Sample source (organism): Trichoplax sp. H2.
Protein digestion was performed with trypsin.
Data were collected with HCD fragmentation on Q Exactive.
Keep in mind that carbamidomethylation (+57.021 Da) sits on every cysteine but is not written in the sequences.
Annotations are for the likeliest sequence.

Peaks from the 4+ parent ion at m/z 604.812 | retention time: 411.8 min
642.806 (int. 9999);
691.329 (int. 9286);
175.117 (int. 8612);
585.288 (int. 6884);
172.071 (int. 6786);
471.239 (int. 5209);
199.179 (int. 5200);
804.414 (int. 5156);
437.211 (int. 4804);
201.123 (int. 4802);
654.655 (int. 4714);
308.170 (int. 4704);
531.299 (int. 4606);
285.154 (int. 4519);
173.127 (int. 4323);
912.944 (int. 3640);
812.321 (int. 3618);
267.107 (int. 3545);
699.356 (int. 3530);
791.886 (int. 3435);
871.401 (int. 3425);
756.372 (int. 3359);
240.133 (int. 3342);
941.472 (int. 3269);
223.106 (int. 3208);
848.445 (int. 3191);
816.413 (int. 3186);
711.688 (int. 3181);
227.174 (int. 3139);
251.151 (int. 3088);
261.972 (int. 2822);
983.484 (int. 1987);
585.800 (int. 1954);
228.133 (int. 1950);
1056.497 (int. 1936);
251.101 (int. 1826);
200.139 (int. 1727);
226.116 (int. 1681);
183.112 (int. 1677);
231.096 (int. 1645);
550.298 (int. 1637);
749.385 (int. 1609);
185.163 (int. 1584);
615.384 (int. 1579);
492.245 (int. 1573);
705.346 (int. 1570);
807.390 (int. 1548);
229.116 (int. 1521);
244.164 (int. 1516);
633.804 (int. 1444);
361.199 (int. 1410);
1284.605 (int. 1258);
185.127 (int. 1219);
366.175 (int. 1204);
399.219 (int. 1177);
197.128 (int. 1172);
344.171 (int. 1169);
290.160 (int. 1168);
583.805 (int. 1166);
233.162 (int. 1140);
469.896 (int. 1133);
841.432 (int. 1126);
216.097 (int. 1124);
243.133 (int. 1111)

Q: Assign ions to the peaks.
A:
| m/z | ion |
|---|---|
| 175.117 | y1 |
| 361.199 | y2 |
| 531.299 | y4 |
| 691.329 | y5 |
| 804.414 | y6 |
| 941.472 | y7 |
| 471.239 | y7++ |
| 1056.497 | y8 |
| 585.288 | y9++ |
| 1284.605 | y10 |
| 642.806 | y10++ |
| 756.372 | y12++ |
| 791.886 | y13++ |
| 912.944 | y15++ |
| 654.655 | y16+++ |
| 172.071 | b2 |
| 285.154 | b3 |
| 344.171 | y2-NH3 |
| 633.804 | y10-H2O++ |
| 185.127 | internal LA |
| 200.139 | internal NI-CO |
| 201.123 | internal ID-CO |
| 228.133 | internal NI |
| 229.116 | internal ID |
| 243.133 | internal EL |
| 251.151 | internal IH |
| 267.107 | internal HE |
| 308.170 | internal GIH |
| 366.175 | internal LDH |
| 437.211 | internal GIHE |

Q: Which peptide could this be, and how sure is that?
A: NGIGIHELANIDLDHICGIWR
Assignment confidence: 99%

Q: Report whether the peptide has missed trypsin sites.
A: No.

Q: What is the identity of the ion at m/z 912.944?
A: It is y15++ at m/z 912.944: the last 15 residues (ELANIDLDHICGIWR), charge 2+.

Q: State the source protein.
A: DNA damage-binding protein 1 (TRIADDRAFT_18324, B3RLC6, Trichoplax adhaerens), residues 391 to 411.